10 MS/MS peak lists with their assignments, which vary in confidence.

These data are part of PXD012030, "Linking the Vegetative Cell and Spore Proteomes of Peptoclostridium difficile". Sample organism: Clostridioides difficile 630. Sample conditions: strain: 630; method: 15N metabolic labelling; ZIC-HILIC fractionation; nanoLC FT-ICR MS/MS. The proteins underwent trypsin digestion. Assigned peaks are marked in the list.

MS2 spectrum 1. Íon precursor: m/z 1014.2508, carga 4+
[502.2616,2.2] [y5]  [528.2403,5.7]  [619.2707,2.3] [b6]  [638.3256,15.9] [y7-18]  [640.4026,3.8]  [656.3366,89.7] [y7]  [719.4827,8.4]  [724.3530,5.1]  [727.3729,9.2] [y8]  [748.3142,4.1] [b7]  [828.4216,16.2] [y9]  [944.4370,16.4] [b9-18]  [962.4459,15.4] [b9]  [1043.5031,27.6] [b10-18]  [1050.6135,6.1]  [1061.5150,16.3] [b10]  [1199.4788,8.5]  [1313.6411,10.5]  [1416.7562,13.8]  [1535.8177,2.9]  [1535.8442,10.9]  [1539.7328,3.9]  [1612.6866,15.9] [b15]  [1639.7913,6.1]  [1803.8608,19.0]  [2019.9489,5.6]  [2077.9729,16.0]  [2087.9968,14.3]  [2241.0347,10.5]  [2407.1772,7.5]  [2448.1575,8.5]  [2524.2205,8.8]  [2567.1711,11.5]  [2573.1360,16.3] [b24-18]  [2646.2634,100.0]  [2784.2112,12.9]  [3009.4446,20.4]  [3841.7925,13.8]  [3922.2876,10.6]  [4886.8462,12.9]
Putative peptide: GYPSDVETIVSDEGYGANEYIETTKPIVVVTAPGPNSGK, uncertain

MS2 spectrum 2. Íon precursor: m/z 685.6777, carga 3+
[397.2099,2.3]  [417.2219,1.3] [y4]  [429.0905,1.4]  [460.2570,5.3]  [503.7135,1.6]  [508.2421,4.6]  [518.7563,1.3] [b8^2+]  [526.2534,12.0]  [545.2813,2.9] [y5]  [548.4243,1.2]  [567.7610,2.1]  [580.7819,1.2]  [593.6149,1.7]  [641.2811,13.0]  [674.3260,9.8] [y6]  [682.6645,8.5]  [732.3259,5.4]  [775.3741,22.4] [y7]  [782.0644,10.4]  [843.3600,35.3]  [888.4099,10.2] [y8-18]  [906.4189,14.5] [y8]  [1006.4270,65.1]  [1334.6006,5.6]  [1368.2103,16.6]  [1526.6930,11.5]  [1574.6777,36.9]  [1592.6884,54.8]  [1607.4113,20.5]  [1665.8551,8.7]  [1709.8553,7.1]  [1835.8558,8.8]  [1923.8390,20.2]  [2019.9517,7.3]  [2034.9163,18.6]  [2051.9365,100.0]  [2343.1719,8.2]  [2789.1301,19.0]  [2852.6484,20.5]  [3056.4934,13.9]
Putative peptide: EHHIAWVYLMTEQGGQR, probable
Formula: C91H135N27O26S | Taxon: Clostridioides difficile

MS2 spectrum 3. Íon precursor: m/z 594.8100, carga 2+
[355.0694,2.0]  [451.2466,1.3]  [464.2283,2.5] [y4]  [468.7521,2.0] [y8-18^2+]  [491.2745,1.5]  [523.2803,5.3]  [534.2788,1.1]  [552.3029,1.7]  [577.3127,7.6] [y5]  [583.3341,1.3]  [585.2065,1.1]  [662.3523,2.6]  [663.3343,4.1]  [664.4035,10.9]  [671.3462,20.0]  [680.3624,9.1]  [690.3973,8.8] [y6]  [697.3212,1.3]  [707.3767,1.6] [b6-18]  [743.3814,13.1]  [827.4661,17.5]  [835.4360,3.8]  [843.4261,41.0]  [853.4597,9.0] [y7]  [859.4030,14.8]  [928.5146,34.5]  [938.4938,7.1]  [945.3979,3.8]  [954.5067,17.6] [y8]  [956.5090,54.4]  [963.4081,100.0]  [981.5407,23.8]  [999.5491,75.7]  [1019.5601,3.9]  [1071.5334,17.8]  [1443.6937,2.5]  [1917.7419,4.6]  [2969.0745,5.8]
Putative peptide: AYTYILTMGR, probable
Formula: C54H85N13O15S | Taxon: Clostridioides difficile

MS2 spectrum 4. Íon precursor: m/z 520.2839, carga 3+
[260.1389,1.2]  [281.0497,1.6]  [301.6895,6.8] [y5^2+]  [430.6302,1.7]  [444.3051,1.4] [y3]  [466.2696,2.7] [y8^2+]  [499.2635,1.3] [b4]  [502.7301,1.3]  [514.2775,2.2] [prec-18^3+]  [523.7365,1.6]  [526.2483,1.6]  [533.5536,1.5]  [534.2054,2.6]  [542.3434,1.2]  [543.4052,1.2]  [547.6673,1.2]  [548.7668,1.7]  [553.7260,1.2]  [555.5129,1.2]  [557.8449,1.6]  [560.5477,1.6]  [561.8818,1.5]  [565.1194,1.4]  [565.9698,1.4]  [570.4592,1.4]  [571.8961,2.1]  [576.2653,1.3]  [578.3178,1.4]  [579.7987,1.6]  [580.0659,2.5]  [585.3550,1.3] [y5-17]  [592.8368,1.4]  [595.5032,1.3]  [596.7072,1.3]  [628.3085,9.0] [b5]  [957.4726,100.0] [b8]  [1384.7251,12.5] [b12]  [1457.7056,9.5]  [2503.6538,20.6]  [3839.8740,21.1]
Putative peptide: VRENETLDSALRR, probable
Formula: C63H111N23O23 | Taxon: Clostridioides difficile

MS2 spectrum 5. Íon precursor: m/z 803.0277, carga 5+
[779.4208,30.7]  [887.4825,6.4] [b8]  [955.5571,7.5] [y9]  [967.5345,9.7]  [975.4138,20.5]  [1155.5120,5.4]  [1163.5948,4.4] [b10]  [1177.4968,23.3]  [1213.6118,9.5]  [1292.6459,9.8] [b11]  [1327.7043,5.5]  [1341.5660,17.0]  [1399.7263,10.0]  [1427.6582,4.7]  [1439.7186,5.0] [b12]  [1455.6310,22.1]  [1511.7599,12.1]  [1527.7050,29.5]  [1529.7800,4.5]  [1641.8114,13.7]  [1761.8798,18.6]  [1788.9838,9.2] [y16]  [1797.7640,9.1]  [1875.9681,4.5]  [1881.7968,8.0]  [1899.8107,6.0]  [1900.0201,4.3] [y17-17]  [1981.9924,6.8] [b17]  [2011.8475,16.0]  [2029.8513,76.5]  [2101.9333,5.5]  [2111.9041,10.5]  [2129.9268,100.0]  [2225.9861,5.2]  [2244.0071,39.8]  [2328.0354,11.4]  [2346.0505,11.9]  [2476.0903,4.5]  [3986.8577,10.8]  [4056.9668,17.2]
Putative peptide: RGEVINAFFEEFGEDKLIQPTFITHHPVEVSPLSK, uncertain

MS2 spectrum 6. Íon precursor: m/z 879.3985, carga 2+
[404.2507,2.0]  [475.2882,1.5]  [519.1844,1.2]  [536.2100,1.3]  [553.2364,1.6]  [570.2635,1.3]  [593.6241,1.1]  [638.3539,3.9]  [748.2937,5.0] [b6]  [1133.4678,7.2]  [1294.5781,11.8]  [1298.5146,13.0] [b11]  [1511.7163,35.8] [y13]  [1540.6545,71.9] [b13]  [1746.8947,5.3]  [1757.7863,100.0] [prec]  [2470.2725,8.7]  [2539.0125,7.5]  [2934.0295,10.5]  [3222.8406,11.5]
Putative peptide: MDTERDNFMSALEAK, probable
Formula: C72H116N20O27S2 | Taxon: Clostridioides difficile

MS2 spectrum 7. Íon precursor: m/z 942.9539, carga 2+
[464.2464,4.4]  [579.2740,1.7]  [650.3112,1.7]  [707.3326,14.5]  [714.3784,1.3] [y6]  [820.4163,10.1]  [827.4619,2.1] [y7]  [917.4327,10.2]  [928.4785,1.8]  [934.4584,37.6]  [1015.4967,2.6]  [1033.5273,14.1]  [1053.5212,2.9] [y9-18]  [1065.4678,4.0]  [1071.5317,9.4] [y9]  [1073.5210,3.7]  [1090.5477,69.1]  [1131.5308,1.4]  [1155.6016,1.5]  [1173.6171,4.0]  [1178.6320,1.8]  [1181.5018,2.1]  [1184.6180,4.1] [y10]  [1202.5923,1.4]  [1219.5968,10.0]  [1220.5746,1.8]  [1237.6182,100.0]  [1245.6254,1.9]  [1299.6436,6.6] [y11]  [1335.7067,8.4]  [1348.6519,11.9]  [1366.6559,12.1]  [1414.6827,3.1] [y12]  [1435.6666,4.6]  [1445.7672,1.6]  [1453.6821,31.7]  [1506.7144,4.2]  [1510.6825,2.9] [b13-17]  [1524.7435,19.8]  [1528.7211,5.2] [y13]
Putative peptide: AVWNDDIEDIENLPNK, probable
Formula: C82H125N21O30 | Taxon: Clostridioides difficile

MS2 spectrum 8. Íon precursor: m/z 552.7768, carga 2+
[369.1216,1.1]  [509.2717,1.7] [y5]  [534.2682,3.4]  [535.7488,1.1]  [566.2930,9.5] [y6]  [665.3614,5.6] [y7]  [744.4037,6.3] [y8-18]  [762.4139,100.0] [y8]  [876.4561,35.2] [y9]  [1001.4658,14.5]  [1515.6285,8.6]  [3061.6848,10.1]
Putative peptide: NNNPVGSGAFK, secure
Formula: C47H73N15O16 | Taxon: Clostridioides difficile

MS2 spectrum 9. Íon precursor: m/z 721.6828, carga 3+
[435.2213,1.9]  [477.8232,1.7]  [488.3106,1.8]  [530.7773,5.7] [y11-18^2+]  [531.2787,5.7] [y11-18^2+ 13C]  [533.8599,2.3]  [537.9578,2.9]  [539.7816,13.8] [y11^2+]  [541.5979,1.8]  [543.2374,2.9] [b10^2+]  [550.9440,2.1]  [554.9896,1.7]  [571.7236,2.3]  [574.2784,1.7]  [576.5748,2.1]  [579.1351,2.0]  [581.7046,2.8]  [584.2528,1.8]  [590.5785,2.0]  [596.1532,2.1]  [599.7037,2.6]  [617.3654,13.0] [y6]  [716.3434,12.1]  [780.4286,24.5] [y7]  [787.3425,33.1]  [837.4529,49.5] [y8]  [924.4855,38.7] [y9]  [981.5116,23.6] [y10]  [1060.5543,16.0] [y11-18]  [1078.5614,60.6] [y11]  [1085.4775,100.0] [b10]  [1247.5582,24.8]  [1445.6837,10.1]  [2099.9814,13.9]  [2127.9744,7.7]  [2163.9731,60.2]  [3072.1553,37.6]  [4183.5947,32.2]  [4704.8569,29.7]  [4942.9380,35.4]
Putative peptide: ITGM[+15.9949]TGHQENPGSGYTLQGAK, probable
Formula: C90H143N27O33S | Taxon: Clostridioides difficile

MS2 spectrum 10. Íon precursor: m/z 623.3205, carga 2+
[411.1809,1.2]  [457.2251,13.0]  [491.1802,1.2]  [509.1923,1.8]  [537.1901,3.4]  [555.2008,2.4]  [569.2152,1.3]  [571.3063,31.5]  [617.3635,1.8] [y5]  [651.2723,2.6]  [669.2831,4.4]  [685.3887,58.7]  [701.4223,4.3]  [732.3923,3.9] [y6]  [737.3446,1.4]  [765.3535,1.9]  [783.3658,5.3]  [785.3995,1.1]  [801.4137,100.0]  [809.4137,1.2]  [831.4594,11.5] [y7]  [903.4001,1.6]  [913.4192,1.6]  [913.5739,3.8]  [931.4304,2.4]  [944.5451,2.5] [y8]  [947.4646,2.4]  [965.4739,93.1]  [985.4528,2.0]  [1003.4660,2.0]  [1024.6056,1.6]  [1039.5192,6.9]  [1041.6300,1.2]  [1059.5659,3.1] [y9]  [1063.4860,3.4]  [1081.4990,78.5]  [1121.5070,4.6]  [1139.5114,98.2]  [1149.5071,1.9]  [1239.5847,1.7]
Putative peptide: DADIVDLSLER, probable
Formula: C52H88N14O21 | Taxon: Clostridioides difficile